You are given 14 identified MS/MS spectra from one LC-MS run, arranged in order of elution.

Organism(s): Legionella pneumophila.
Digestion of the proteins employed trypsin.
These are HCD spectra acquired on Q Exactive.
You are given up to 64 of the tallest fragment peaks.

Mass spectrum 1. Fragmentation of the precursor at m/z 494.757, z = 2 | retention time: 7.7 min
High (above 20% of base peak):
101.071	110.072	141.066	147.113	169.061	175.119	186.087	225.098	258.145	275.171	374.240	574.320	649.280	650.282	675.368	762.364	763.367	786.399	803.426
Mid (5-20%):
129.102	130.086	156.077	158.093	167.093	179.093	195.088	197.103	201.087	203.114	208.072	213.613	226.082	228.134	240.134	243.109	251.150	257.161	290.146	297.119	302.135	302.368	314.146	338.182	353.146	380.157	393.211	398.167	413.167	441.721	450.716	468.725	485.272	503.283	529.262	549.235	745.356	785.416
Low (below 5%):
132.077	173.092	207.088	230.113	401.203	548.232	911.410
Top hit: ANQTAEVQK
How sure: 99%
Elemental formula: C40H69N13O16 | Monoisotopic mass: 987.4985 Da | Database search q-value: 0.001 | Precursor neutral mass: 987.499 Da
Peaks accounted for: [(675.37, "y6"), (574.32, "y5"), (186.09, "b2"), (169.06, "b2-NH3"), (374.24, "y3"), (147.11, "y1"), (101.07, "imm Q"), (803.43, "y7"), (275.17, "y2"), (786.40, "y7-NH3"), (258.15, "y2-NH3"), (129.10, "y1-H2O"), (503.28, "y4"), (130.09, "y1-NH3"), (393.21, "y7-H2O^2"), (257.16, "y2-H2O"), (158.09, "a2"), (243.11, "int(NQ)"), (785.42, "y7-H2O"), (297.12, "b3-NH3"), (314.15, "b3"), (228.13, "int(VQ)"), (302.14, "int(TAE)"), (201.09, "int(AE)"), (485.27, "y4-H2O"), (398.17, "b4-NH3"), (401.20, "int(TAEV)"), (173.09, "int(TA)"), (230.11, "int(QT)")]

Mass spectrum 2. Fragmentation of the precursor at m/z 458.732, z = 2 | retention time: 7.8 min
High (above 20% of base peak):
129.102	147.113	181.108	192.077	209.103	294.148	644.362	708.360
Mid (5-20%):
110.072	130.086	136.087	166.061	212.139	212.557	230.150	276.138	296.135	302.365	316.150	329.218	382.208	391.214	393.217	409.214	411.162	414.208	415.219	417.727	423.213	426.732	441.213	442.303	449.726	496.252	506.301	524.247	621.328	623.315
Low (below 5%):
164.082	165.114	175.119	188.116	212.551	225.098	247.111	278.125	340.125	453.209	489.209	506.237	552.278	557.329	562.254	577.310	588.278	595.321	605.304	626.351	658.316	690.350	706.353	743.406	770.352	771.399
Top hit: AHSDIVM(ox)K
How sure: 99%
Elemental formula: C38H65N11O13S | Monoisotopic mass: 915.4484 Da | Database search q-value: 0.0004 | Precursor neutral mass: 915.449 Da
Peaks accounted for: [(209.10, "b2"), (644.36, "y6-CH4SO"), (708.36, "y6"), (181.11, "a2"), (294.15, "y2"), (129.10, "y1-H2O"), (147.11, "y1"), (110.07, "imm H"), (423.21, "y7^2"), (426.73, "p-CH4SO^2"), (524.25, "b5"), (230.15, "y2-CH4SO"), (623.32, "b6"), (391.21, "y7-CH4SO^2"), (130.09, "y1-NH3"), (316.15, "int(SDI)"), (411.16, "b4"), (506.30, "y4"), (449.73, "p-H2O^2"), (296.14, "b3"), (393.22, "y3"), (414.21, "y7-H2O^2"), (621.33, "y5"), (496.25, "a5"), (276.14, "y2-H2O"), (415.22, "int(SDIV)"), (442.30, "y4-CH4SO"), (329.22, "y3-CH4SO"), (557.33, "y5-CH4SO"), (605.30, "b6-H2O"), (278.13, "b3-H2O"), (595.32, "a6"), (225.10, "int(HS)"), (247.11, "int(VM(ox))"), (506.24, "b5-H2O"), (706.35, "b7-CH4SO"), (453.21, "int(HSDI)"), (340.13, "int(HSD)"), (770.35, "b7"), (690.35, "y6-H2O")]

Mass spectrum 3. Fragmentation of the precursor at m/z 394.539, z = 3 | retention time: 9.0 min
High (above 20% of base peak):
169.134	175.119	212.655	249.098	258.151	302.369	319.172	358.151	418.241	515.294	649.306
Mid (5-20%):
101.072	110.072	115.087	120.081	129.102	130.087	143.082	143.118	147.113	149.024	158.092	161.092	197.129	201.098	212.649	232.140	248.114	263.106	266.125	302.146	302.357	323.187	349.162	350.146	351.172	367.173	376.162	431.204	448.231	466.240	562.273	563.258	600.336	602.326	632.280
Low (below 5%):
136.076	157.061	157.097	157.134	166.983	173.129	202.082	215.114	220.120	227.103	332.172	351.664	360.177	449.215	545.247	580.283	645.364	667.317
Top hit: QHTVNSPVSGR
How sure: 99%
Elemental formula: C48H80N18O17 | Monoisotopic mass: 1180.5949 Da | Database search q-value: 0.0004 | Precursor neutral mass: 1180.595 Da
Peaks accounted for: [(319.17, "y3"), (515.29, "y5"), (418.24, "y4"), (258.15, "y5^2"), (175.12, "y1"), (169.13, "int(PV-CO)"), (649.31, "b6-H2O"), (249.10, "b2-NH3"), (350.15, "b3-NH3"), (110.07, "imm H"), (232.14, "y2"), (563.26, "b5-NH3"), (266.13, "b2"), (248.11, "b2-H2O"), (158.09, "y1-NH3"), (197.13, "int(PV)"), (602.33, "y6"), (302.15, "y3-NH3"), (466.24, "b4"), (562.27, "b5-H2O"), (101.07, "a1"), (349.16, "b3-H2O"), (448.23, "b4-H2O"), (367.17, "b3"), (667.32, "b6"), (580.28, "b5"), (202.08, "int(NS)"), (449.22, "b4-NH3"), (215.11, "y2-NH3")]

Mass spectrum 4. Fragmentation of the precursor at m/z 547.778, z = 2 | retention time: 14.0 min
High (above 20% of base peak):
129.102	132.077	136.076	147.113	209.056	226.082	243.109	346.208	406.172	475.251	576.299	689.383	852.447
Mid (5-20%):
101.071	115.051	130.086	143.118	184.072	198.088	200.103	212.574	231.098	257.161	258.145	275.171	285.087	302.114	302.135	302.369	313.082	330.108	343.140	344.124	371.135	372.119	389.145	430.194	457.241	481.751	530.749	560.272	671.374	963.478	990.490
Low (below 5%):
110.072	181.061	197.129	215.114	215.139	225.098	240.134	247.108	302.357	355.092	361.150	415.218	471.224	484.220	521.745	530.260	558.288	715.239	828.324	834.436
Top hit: NQYLTEAQK
How sure: 99%
Elemental formula: C47H75N13O17 | Monoisotopic mass: 1093.5404 Da | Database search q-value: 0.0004 | Precursor neutral mass: 1093.541 Da
Peaks accounted for: [(852.45, "y7"), (243.11, "b2"), (689.38, "y6"), (576.30, "y5"), (226.08, "b2-NH3"), (346.21, "y3"), (406.17, "b3"), (129.10, "y1-H2O"), (475.25, "y4"), (147.11, "y1"), (136.08, "imm Y"), (275.17, "y2"), (258.15, "y2-NH3"), (389.15, "b3-NH3"), (130.09, "y1-NH3"), (257.16, "y2-H2O"), (231.10, "int(TE)"), (457.24, "y4-H2O"), (302.14, "int(TEA)"), (963.48, "y8-NH3"), (101.07, "imm Q"), (200.10, "int(AQ)"), (481.75, "y8-H2O^2"), (671.37, "y6-H2O"), (430.19, "int(TEAQ)"), (215.11, "a2"), (834.44, "y7-H2O"), (415.22, "int(LTEA)"), (197.13, "int(LT-H2O)"), (558.29, "y5-H2O"), (215.14, "int(LT)"), (225.10, "b2-H2O")]

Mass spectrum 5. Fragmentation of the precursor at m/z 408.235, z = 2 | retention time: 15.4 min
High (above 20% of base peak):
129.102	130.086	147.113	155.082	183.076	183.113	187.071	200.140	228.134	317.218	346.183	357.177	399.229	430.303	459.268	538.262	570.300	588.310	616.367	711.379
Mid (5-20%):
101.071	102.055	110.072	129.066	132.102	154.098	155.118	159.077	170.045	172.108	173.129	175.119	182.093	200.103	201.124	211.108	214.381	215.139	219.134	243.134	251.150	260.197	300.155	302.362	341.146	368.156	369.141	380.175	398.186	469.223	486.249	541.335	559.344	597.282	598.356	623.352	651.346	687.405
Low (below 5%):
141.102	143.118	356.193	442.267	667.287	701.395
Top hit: QAGELGIK
How sure: 99%
Elemental formula: C35H62N10O12 | Monoisotopic mass: 814.4549 Da | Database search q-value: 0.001 | Precursor neutral mass: 814.455 Da
Peaks accounted for: [(147.11, "y1"), (616.37, "y6"), (399.23, "p-H2O^2"), (538.26, "b6-H2O"), (430.30, "y4"), (187.07, "int(GE)"), (317.22, "y3"), (130.09, "y1-NH3"), (129.10, "y1-H2O"), (183.08, "b2-NH3"), (687.41, "y7"), (101.07, "a1"), (182.09, "b2-H2O"), (102.06, "imm E"), (369.14, "b4-NH3"), (651.35, "b7-H2O"), (172.11, "a2"), (368.16, "b4-H2O"), (598.36, "y6-H2O"), (260.20, "y2"), (559.34, "y5"), (200.10, "b2"), (159.08, "int(GE-CO)"), (541.34, "y5-H2O"), (215.14, "int(EL-CO)"), (243.13, "int(EL)"), (300.16, "int(GEL)"), (129.07, "int(AG)")]
Apparently also in the isolation window: NLEIGNR [z=2] - y1 175.12, b2 228.13, y3 346.18, b3 357.18, y4 459.27, y5 588.31, y6 701.40

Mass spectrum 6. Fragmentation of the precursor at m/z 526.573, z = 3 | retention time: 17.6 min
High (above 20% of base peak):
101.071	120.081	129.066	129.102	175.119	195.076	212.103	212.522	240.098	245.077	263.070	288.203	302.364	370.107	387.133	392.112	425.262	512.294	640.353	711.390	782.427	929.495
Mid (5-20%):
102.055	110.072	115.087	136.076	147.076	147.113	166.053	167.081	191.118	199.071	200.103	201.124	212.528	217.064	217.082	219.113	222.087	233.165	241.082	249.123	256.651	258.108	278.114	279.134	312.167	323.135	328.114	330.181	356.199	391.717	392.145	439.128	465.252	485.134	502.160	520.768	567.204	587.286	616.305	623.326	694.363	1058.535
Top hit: EQM(ox)DEFAAQSHLR
How sure: 99%
Elemental formula: C65H100N20O24S | Monoisotopic mass: 1576.6940 Da | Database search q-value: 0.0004 | Precursor neutral mass: 1576.697 Da
Peaks accounted for: [(512.29, "y4"), (711.39, "y6"), (120.08, "imm F"), (640.35, "y5"), (240.10, "b2-H2O"), (782.43, "y7"), (175.12, "y1"), (387.13, "b3-H2O"), (425.26, "y3"), (263.07, "int(M(ox)D)"), (245.08, "int(DE)"), (101.07, "imm Q"), (392.11, "int(M(ox)DE)"), (929.50, "y8"), (288.20, "y2"), (102.06, "a1"), (465.25, "y8^2"), (110.07, "imm H"), (391.72, "y7^2"), (623.33, "y5-NH3"), (258.11, "b2"), (502.16, "b4-H2O"), (356.20, "y6^2"), (191.12, "int(FA-CO)"), (217.08, "int(DE-CO)"), (200.10, "int(AQ)"), (392.15, "int(DEF)"), (312.17, "y5-NH3^2"), (520.77, "y9-H2O^2"), (587.29, "y10^2"), (219.11, "int(FA)"), (694.36, "y6-NH3"), (241.08, "b2-NH3"), (1058.54, "y9"), (256.65, "y4^2")]

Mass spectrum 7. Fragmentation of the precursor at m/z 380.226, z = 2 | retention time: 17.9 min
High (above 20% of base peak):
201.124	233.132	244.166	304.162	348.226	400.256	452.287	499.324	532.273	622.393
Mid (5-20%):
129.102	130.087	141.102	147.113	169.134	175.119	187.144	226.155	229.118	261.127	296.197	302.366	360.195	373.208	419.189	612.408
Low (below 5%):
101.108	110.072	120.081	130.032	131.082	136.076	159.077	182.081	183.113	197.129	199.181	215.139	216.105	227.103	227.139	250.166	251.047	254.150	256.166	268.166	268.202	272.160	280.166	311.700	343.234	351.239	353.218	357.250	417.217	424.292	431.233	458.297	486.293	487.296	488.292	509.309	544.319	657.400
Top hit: M(ox)LVGVPK
How sure: 99%
Elemental formula: C34H62N8O9S | Monoisotopic mass: 758.4360 Da | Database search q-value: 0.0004 | Precursor neutral mass: 758.437 Da
Peaks accounted for: [(244.17, "y2"), (233.13, "a2"), (499.32, "y5"), (348.23, "p-CH4SO^2"), (400.26, "y4"), (452.29, "b5-CH4SO"), (129.10, "y1-H2O"), (226.16, "y2-H2O"), (147.11, "y1"), (261.13, "b2"), (360.20, "b3"), (296.20, "b3-CH4SO"), (612.41, "y6"), (130.09, "y1-NH3"), (197.13, "b2-CH4SO"), (417.22, "b4"), (353.22, "b4-CH4SO"), (254.15, "int(GVP)"), (343.23, "y3"), (101.11, "imm K"), (227.14, "y2-NH3"), (250.17, "y5^2"), (256.17, "int(VGV)")]

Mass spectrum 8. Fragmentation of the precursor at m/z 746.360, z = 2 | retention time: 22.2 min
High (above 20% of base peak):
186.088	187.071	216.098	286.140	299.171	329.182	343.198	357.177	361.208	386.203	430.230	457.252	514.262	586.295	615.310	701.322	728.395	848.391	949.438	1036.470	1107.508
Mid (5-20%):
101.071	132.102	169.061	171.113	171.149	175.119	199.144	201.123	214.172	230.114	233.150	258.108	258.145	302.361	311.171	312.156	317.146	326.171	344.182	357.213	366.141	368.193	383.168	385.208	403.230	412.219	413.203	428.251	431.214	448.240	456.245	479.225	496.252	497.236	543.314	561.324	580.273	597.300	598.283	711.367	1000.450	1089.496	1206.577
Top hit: GEVVASTFDEPANR
How sure: 99%
Elemental formula: C63H98N18O24 | Monoisotopic mass: 1490.7001 Da | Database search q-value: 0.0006 | Precursor neutral mass: 1490.705 Da
Peaks accounted for: [(286.14, "b3"), (1107.51, "y10"), (186.09, "int(AN)"), (1036.47, "y9"), (457.25, "y4"), (187.07, "b2"), (586.30, "y5"), (848.39, "y7"), (949.44, "y8"), (701.32, "y6"), (1206.58, "y11"), (385.21, "b4"), (258.15, "a3"), (171.15, "int(VV-CO)"), (357.21, "a4"), (428.25, "a5"), (199.14, "int(VV)"), (456.25, "b5"), (175.12, "y1"), (1089.50, "y10-H2O"), (169.06, "b2-H2O"), (171.11, "int(VA)")]

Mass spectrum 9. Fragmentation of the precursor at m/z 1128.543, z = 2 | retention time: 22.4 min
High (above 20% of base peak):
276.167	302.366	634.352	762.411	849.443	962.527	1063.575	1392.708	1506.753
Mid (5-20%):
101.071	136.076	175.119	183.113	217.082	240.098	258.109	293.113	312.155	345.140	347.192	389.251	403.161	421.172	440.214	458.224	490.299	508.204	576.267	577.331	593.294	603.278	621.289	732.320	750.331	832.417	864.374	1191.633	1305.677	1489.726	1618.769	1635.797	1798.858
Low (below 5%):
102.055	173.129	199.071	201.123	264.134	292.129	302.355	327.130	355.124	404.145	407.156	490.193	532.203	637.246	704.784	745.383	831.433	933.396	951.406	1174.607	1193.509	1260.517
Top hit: LSEQYENSNQTLSQGSTLTR
How sure: 99%
Elemental formula: C92H150N28O38 | Monoisotopic mass: 2255.0666 Da | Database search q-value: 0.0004 | Precursor neutral mass: 2255.071 Da
Peaks accounted for: [(849.44, "y8"), (634.35, "y6"), (1063.58, "y10"), (962.53, "y9"), (762.41, "y7"), (276.17, "y2"), (1392.71, "y13"), (1506.75, "y14"), (175.12, "y1"), (1305.68, "y12"), (1191.63, "y11"), (490.30, "y4"), (1635.80, "y15"), (345.14, "int(SEQ)"), (389.25, "y3"), (458.22, "b4"), (621.29, "b5"), (577.33, "y5"), (312.16, "b3-H2O"), (258.11, "int(EQ)"), (240.10, "int(EQ-H2O)"), (1798.86, "y16"), (750.33, "b6"), (183.11, "b2-H2O"), (508.20, "int(SEQY)"), (593.29, "a5"), (293.11, "int(YE)"), (421.17, "int(EQY)"), (1489.73, "y14-NH3"), (403.16, "int(EQY-H2O)"), (440.21, "b4-H2O"), (603.28, "b5-H2O"), (101.07, "imm Q"), (864.37, "b7"), (136.08, "imm Y"), (1618.77, "y15-NH3"), (732.32, "b6-H2O"), (832.42, "y8-NH3"), (217.08, "int(SE)"), (951.41, "b8"), (831.43, "y8-H2O"), (201.12, "b2"), (327.13, "int(SEQ-H2O)"), (199.07, "int(SE-H2O)"), (264.13, "int(QY-CO)"), (1193.51, "b10"), (1174.61, "y11-NH3"), (292.13, "int(QY)"), (173.13, "a2"), (407.16, "int(YEN)"), (102.06, "imm E"), (745.38, "y7-NH3"), (933.40, "b8-H2O")]

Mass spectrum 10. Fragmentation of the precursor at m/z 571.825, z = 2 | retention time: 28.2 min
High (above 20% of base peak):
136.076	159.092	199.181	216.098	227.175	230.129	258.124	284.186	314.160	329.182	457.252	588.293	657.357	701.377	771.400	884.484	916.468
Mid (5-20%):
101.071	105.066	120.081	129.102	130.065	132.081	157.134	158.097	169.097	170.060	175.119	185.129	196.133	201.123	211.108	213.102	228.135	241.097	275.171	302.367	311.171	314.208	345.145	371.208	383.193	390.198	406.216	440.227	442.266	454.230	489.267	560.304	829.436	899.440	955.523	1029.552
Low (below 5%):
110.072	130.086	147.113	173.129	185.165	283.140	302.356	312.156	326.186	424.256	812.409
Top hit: ILSQLMPANR
How sure: 99%
Elemental formula: C49H87N15O14S | Monoisotopic mass: 1141.6278 Da | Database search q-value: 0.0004 | Precursor neutral mass: 1141.635 Da
Peaks accounted for: [(916.47, "y8"), (457.25, "y4"), (199.18, "a2"), (588.29, "y5"), (701.38, "y6"), (227.18, "b2"), (329.18, "int(LSQ)"), (216.10, "int(SQ)"), (829.44, "y7"), (175.12, "y1"), (440.23, "y4-NH3"), (1029.55, "y9"), (101.07, "imm Q"), (442.27, "b4"), (311.17, "int(LSQ-H2O)"), (899.44, "y8-NH3"), (169.10, "int(PA)"), (201.12, "int(LS)"), (314.21, "b3"), (283.14, "int(PAN)"), (812.41, "y7-NH3"), (173.13, "int(LS-CO)"), (424.26, "b4-H2O")]

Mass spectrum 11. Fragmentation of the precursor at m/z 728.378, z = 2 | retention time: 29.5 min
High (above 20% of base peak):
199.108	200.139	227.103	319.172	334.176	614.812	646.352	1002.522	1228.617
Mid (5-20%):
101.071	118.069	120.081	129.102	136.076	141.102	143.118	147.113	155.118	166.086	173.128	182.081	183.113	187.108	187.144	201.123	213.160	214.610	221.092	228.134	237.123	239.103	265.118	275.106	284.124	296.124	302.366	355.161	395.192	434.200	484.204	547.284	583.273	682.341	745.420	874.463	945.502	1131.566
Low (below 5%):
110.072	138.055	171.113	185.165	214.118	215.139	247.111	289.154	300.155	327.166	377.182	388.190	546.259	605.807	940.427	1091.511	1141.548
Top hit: NIPEGAEVVIDGSR
How sure: 99%
Elemental formula: C61H102N18O23 | Monoisotopic mass: 1454.7365 Da | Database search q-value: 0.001 | Precursor neutral mass: 1454.741 Da
Peaks accounted for: [(200.14, "a2"), (1228.62, "y12"), (614.81, "y12^2"), (1002.52, "y10"), (319.17, "y3"), (227.10, "int(PE)"), (199.11, "int(PE-CO)"), (646.35, "y6"), (745.42, "y7"), (547.28, "y5"), (874.46, "y8"), (1131.57, "y11"), (228.13, "b2"), (355.16, "int(PEGA)"), (484.20, "int(PEGAE)"), (284.12, "int(PEG)"), (583.27, "int(PEGAEV)"), (434.20, "y4"), (945.50, "y9"), (213.16, "int(VI)"), (605.81, "y12-H2O^2"), (185.17, "int(VI-CO)"), (300.16, "int(AEV)")]

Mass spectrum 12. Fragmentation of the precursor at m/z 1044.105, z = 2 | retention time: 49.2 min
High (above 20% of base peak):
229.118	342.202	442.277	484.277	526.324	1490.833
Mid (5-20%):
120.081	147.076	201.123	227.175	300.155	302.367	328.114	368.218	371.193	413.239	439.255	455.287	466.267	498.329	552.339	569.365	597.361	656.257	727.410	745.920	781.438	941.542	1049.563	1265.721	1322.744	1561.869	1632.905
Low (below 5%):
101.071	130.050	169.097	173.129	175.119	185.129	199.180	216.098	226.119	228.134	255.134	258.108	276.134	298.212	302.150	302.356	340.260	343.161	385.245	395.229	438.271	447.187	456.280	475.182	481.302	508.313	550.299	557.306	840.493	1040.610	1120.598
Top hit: DLLLAAPAGPQVTIGLDPGIR
How sure: 90%
Elemental formula: C94H159N25O28 | Monoisotopic mass: 2086.1786 Da | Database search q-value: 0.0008 | Precursor neutral mass: 2086.195 Da
Peaks accounted for: [(442.28, "y4"), (1490.83, "y15"), (342.20, "b3"), (229.12, "b2"), (526.32, "b5"), (745.92, "y15^2"), (455.29, "b4"), (597.36, "b6"), (727.41, "y7"), (227.18, "int(LL)"), (941.54, "y9"), (1322.74, "y13"), (1265.72, "y12"), (1561.87, "y16"), (1632.91, "y17"), (498.33, "a5"), (781.44, "y16^2"), (201.12, "a2"), (569.37, "a6"), (557.31, "y5"), (175.12, "y1"), (550.30, "int(PAGPQV)"), (199.18, "int(LL-CO)"), (840.49, "y8"), (340.26, "int(LLL)"), (298.21, "int(LLA)"), (508.31, "b5-H2O"), (101.07, "imm Q"), (185.13, "int(LA)"), (385.25, "int(TIGL)"), (1040.61, "y10"), (228.13, "int(QV)"), (226.12, "int(PQ)"), (169.10, "int(AP)")]

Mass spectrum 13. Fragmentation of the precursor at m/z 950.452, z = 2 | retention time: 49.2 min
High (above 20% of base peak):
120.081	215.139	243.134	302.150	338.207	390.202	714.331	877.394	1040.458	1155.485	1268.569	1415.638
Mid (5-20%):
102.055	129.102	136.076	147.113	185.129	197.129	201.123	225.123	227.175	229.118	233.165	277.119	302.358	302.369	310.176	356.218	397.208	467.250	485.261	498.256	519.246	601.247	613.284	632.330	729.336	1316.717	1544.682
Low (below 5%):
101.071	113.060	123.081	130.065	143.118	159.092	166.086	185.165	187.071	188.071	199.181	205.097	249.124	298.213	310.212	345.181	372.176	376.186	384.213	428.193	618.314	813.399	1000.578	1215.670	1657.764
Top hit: EILEFIDYYTDTSYK
How sure: 99%
Elemental formula: C89H126N16O30 | Monoisotopic mass: 1898.8826 Da | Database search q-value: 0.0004 | Precursor neutral mass: 1898.889 Da
Peaks accounted for: [(243.13, "b2"), (215.14, "a2"), (1155.49, "y9"), (1268.57, "y10"), (877.39, "y7"), (714.33, "y6"), (338.21, "b3-H2O"), (1415.64, "y11"), (1040.46, "y8"), (120.08, "imm F"), (390.20, "int(LEF)"), (356.22, "b3"), (498.26, "y4"), (467.25, "b4-H2O"), (485.26, "b4"), (136.08, "imm Y"), (397.21, "y3"), (1544.68, "y12"), (632.33, "b5"), (225.12, "b2-H2O"), (613.28, "y5"), (129.10, "y1-H2O"), (227.18, "int(IL)"), (277.12, "int(EF)"), (147.11, "y1"), (229.12, "int(ID)"), (102.06, "a1"), (201.12, "int(ID-CO)"), (310.18, "y2"), (249.12, "int(EF-CO)"), (1657.76, "y13"), (376.19, "int(FID)"), (199.18, "int(IL-CO)")]

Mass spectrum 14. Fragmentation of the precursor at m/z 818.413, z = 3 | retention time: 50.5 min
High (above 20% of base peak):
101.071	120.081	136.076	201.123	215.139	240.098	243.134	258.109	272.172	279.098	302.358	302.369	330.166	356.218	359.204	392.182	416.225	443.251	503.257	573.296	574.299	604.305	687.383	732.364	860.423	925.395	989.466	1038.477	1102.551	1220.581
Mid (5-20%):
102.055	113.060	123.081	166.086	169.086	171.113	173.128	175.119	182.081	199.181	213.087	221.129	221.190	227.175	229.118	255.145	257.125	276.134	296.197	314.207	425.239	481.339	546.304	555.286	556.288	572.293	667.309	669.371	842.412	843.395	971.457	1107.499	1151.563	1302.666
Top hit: YDLFQEELISLIEQQTSGSPR
How sure: 99%
Elemental formula: C108H169N27O38 | Monoisotopic mass: 2452.2122 Da | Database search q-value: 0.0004 | Precursor neutral mass: 2452.217 Da
Peaks accounted for: [(604.31, "y6"), (989.47, "y9"), (272.17, "y2"), (860.42, "y8"), (732.36, "y7"), (503.26, "y5"), (120.08, "imm F"), (416.23, "y4"), (136.08, "imm Y"), (243.13, "int(EL)"), (1038.48, "b8"), (359.20, "y3"), (201.12, "int(IS)"), (1102.55, "y10"), (240.10, "int(QE-H2O)"), (279.10, "b2"), (392.18, "b3"), (925.40, "b7"), (1220.58, "b10-H2O"), (356.22, "int(ELI)"), (101.07, "imm Q"), (215.14, "int(EL-CO)"), (258.11, "int(QE)"), (443.25, "int(ELIS)"), (227.18, "int(LI)"), (971.46, "y9-H2O"), (199.18, "int(LI-CO)"), (175.12, "y1"), (843.40, "y8-NH3"), (229.12, "int(DL)"), (314.21, "int(LIS)"), (173.13, "int(IS-CO)"), (1151.56, "b9"), (667.31, "b5"), (842.41, "y8-H2O"), (1302.67, "y12"), (276.13, "int(FQ)"), (257.13, "int(QQ)"), (296.20, "int(LIS-H2O)"), (102.06, "imm E"), (255.15, "y2-NH3")]